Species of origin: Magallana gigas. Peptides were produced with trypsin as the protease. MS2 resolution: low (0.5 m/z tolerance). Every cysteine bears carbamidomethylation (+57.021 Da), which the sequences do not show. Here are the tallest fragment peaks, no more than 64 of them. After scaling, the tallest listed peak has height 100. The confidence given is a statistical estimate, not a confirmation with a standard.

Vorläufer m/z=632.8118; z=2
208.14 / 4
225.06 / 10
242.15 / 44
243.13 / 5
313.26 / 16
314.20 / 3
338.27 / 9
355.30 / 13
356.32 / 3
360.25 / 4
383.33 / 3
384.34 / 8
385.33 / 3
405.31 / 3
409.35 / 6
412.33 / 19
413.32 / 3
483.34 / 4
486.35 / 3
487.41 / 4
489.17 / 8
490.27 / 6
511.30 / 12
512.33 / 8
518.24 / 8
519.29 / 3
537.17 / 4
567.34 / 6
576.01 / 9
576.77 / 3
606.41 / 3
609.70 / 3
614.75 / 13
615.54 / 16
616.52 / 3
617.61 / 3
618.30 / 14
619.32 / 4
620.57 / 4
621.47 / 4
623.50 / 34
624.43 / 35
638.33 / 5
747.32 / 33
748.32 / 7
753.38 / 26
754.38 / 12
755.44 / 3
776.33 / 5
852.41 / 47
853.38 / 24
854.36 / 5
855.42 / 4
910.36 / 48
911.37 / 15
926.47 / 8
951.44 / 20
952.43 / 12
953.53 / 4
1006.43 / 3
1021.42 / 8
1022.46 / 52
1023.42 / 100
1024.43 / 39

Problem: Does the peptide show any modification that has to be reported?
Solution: No modifications to list.

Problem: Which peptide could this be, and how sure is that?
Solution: LQLYEEENAR (near certain)

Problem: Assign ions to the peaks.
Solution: y8 (1023.42), y7 (910.36), b2 (242.15), y8 13C (1024.43), prec-H2O++ (623.50), y6 (747.32), y7 13C (911.37), y5 (618.30), b3 (355.30), b2-NH3 (225.06), b3-NH3 (338.27), b4 (518.24), y4 (489.17), y6 13C (748.32), b6 (776.33), y3 (360.25), b4 13C (519.29), b3 13C (356.32), y8-NH3 (1006.43)

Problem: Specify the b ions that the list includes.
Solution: b2, b3, b4 and b6.